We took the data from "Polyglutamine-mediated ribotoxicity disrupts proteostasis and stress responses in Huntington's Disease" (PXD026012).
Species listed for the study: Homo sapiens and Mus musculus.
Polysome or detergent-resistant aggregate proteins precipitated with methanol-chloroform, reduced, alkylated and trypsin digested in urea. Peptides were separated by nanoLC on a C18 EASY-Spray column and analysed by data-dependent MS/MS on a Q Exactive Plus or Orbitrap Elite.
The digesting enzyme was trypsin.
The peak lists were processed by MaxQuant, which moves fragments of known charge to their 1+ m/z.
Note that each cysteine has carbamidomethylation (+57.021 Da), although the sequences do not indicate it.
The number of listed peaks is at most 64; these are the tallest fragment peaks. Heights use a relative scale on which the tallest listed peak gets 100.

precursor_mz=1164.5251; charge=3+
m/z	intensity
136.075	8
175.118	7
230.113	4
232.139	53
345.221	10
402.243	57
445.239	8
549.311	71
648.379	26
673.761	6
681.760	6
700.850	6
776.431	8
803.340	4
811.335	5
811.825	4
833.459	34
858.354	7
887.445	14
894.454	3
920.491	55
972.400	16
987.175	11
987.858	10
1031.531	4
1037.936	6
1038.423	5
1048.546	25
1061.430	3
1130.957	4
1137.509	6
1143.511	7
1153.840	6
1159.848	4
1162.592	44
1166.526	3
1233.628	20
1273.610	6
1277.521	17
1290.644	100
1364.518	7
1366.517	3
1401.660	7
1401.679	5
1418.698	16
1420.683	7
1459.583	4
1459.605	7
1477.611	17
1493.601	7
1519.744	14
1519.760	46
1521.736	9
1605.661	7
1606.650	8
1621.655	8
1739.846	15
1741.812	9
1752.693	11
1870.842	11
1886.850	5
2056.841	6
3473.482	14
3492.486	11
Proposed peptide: LGTDK[Crotonyl]CDNSSMSLQM[Oxidation]GYTQGANQSGQVFGLGR [0.85]; or anything else [0.15]
Mods: crotonylation on K5 and oxidation on M15 | Calculated mass: 3490.5552 Da | Error: -0.5 ppm | Bonds covered: 22 of 31 | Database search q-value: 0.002 | Observed mass: 3490.553 Da | Order not shown by the fragments: L1-D7, S9-M11, G16-Y17
Assigned peaks:
* 136.075 = immonium Y
* 175.118 = y1
* 230.113 = int. TQ
* 232.139 = y2
* 345.221 = y3
* 402.243 = y4
* 549.311 = y5
* 648.379 = y6
* 673.761 = b12-H2O++
* 700.850 = y14-H2O++
* 776.431 = y7
* 803.340 = b14++
* 833.459 = y8
* 858.354 = b7
* 920.491 = y9
* 972.400 = b8
* 1031.531 = y10-NH3
* 1048.546 = y10
* 1162.592 = y11
* 1233.628 = y12
* 1273.610 = y13-NH3
* 1277.521 = b11
* 1290.644 = y13
* 1364.518 = b12
* 1401.679 = y14-NH3
* 1418.698 = y14
* 1459.605 = b13-H2O
* 1477.611 = b13
* 1519.760 = y15
* 1605.661 = b14
* 1739.846 = y17
* 1752.693 = b15
* 1886.850 = y18
* 2056.841 = b18-NH3